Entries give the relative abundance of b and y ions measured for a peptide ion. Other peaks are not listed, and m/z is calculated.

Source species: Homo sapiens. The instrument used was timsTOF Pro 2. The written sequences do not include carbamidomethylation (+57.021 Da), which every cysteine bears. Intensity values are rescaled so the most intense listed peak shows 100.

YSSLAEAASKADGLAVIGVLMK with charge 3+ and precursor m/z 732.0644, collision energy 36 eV
391.237|36.4(y3) 522.256|51.1(b5) 547.327|29.5(y5) 657.894|56.8(y13++) 660.411|71.6(y6)
701.410|14.8(y14++) 718.357|78.4(b15++) 722.336|69.3(b7) 736.929|100.0(y15++) 759.480|42.0(y7)
772.447|39.8(y16++) 830.517|51.1(y8) 836.969|73.9(y17++) 872.487|26.1(y18++) 929.029|95.5(y19++)
972.545|58.0(y20++) 1016.061|75.0(y21++) 1115.649|76.1(y11) 1186.686|89.8(y12) 1472.850|30.7(y15)

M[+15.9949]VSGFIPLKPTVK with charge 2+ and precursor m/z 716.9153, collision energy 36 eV
247.111|28.8(b2) 334.143|31.9(b3) 347.229|47.1(y3) 391.165|33.5(b4) 444.282|26.2(y4)
538.233|53.4(b5) 572.377|44.0(y5) 651.317|50.8(b6) 685.461|45.6(y6) 748.370|22.0(b7)
782.513|100.0(y7) 861.454|19.9(b8) 895.598|40.8(y8) 989.549|39.8(b9) 1042.666|5.2(y9)
1099.687|35.6(y10) 1186.719|47.1(y11) 1187.649|5.2(b11) 1285.788|13.6(y12)

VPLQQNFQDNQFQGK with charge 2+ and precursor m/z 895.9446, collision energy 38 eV
438.271|66.0(b4) 479.261|50.5(y4) 566.330|100.0(b5) 721.363|100.0(y6) 836.390|37.1(y7)
955.500|32.0(b8) 1070.526|58.7(b9) 1111.517|24.7(y9) 1312.628|44.3(b11) 1481.677|11.3(y12)

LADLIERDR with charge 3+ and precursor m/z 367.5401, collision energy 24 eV
300.155|33.7(b3) 401.233|20.3(y6++) 446.247|48.5(y3) 458.746|31.9(y7++) 494.265|100.0(y8++)
575.290|24.5(y4) 688.374|28.8(y5)

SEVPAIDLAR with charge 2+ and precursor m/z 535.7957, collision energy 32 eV
217.082|56.8(b2) 359.240|66.8(y3) 474.267|99.5(y4) 587.351|71.6(y5) 597.324|27.9(b6)
712.351|6.3(b7) 755.441|22.1(y7) 854.509|100.0(y8) 983.552|21.6(y9)

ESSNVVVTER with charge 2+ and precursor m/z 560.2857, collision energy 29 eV
304.162|20.3(y2) 405.209|6.3(y3) 418.157|12.8(b4) 504.278|62.2(y4) 517.225|17.1(b5)
603.346|100.0(y5) 616.294|8.1(b6) 702.414|29.9(y6) 816.457|21.3(y7) 903.489|16.7(y8)
990.521|22.6(y9)

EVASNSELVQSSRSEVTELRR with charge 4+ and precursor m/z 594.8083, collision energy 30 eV
229.118|53.3(b2) 387.187|50.5(b4) 387.235|58.0(y6++) 616.839|78.5(y10++) 660.355|84.1(y11++)
674.394|25.2(y5) 717.305|56.1(b7) 724.384|83.2(y12++) 773.918|90.7(y13++) 830.460|44.8(y14++)
894.982|55.1(y15++) 929.457|27.1(b9) 938.498|64.5(y16++) 995.519|100.0(y17++) 1039.035|77.6(y18++)

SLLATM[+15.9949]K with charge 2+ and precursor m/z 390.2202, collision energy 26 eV
294.148|36.4(y2) 385.245|56.2(b4) 395.196|100.0(y3) 466.233|48.8(y4) 579.317|67.8(y5)
692.401|24.0(y6)

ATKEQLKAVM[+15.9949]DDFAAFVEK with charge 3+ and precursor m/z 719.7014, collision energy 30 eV
375.224|72.5(y3) 400.237|33.7(b7++) 430.230|43.9(b4) 522.292|25.5(y4) 558.288|28.6(b5)
593.329|64.3(y5) 594.766|42.8(y10++) 664.366|14.3(y6) 671.372|10.2(b6) 673.835|100.0(b12++)
743.866|83.7(y13++) 747.369|22.4(b13++) 811.435|26.5(y7) 818.406|62.3(b15++) 864.437|54.1(y15++)
891.940|53.1(b16++) 926.462|40.8(y8) 928.959|29.6(y16++) 941.474|44.9(b17++) 993.006|81.6(y17++)
1188.524|24.5(y10)

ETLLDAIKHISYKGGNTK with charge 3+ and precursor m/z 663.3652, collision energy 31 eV
231.098|57.7(b2) 344.182|52.6(b3) 419.225|73.2(y4) 457.266|74.2(b4) 476.246|28.9(y5)
552.793|71.1(y10++) 567.830|58.7(b10++) 572.293|61.9(b5) 604.341|48.5(y6) 616.841|68.0(y11++)
643.330|13.4(b6) 673.383|83.5(y12++) 756.414|51.6(b7) 766.415|100.0(y14++) 767.405|61.9(y7)
822.957|66.0(y15++) 854.437|25.8(y8) 870.968|71.1(b16++) 879.499|67.0(y16++) 930.023|32.0(y17++)
967.521|45.4(y9) 1104.580|24.7(y10)

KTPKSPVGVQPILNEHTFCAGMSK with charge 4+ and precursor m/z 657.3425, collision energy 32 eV
327.141|11.3(y6++) 365.185|32.0(y3) 422.207|67.0(y4) 455.298|48.5(b4) 493.244|54.6(y5)
519.728|99.0(y9++) 560.330|83.5(b11++) 584.250|60.8(y10++) 641.271|44.3(y11++) 738.451|70.1(b7)
754.355|13.4(y13++) 795.472|100.0(b8) 800.343|10.3(y7) 802.882|84.5(y14++) 866.911|72.2(y15++)
894.541|39.2(b9) 901.391|22.7(y8) 944.956|30.9(y17++) 1022.599|20.6(b10) 1038.450|44.3(y9)
1043.016|80.4(y19++) 1086.532|47.4(y20++) 1281.535|57.7(y11) 1394.619|50.5(y12)

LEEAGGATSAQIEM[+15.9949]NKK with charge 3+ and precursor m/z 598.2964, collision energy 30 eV
389.251|32.1(y3) 443.214|27.1(b4) 489.258|16.7(y8++) 536.286|22.2(y4) 557.257|51.2(b6)
618.816|36.4(y11++) 665.329|69.1(y5) 675.838|100.0(y13++) 711.356|50.0(y14++) 729.341|25.3(b8)
775.878|43.2(y15++) 778.413|27.8(y6) 840.399|38.3(y16++) 906.471|8.0(y7) 977.508|6.2(y8)
1064.541|37.0(y9) 1165.588|23.5(y10)